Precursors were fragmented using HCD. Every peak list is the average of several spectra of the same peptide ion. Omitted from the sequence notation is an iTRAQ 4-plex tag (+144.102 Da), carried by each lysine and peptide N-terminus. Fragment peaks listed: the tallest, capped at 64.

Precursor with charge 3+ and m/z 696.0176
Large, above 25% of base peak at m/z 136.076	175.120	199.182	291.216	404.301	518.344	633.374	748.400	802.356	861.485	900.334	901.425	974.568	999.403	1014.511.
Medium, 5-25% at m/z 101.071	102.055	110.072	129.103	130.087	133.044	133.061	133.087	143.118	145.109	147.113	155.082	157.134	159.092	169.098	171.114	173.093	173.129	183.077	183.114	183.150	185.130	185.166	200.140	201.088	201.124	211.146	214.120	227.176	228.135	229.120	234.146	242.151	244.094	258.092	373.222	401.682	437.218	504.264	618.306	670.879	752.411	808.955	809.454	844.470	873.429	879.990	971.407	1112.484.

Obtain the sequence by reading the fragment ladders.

The neutral mass is 2085.031 Da for the 3+ precursor at m/z 696.0176.

For the y series, read from the C-terminus and start from water plus a proton (19.018):
y1 291.216: +272.198 = K(+144.10)
y2 404.301: +113.085 = L/I
y3 518.344: +114.043 = N
y4 633.374: +115.030 = D
y5 748.400: +115.026 = D
y6 861.485: +113.085 = L/I
y7 974.568: +113.083 = L/I
What is left from the last y ion to MH+: 1111.47 = an unread stretch

b series, read from the N-terminus, starting from a proton (1.007):
b2 373.222: +372.215 = a gap that could be D + L/I, or E + V, or M + P, after taking off the terminal +144.10
b3 504.264: +131.042 = M
b4 618.306: +114.042 = N
b? 900.334: +282.028 = an unread stretch
b? 999.403: +99.069 = V
b? 1112.484: +113.081 = L/I

Partial sequence: [372.215]MN[282.028]VLLLDDNLK. Each L may be isoleucine.

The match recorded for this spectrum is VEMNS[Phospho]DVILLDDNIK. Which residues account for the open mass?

372.215: [iTRAQ4plex]-VE, 372.213 by calculation
282.028: S[Phospho]D, 282.025 by calculation
Calculated mass 2085.031 Da; observed 2085.031 Da.

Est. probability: 99%
Fragment matches: 102.055 is Imm-E | 145.109 is intact tag | 199.182 is int(IL-CO) | 200.140 is int(NI-CO) | 201.124 is int(LD-CO) | 227.176 is int(IL) | 228.135 is int(NI) | 229.120 is int(LD) | 291.216 is y(1) | 373.222 is b(2) | 404.301 is y(2) | 504.264 is b(3) | 518.344 is y(3) | 618.306 is b(4) | 633.374 is y(4) | 748.400 is y(5) | 802.356 is b(6)-H3PO4 | 861.485 is y(6) | 900.334 is b(6) | 901.425 is b(7)-H3PO4 | 971.407 is a(7) | 974.568 is y(7) | 999.403 is b(7) | 1014.511 is b(8)-H3PO4 | 1112.484 is b(8)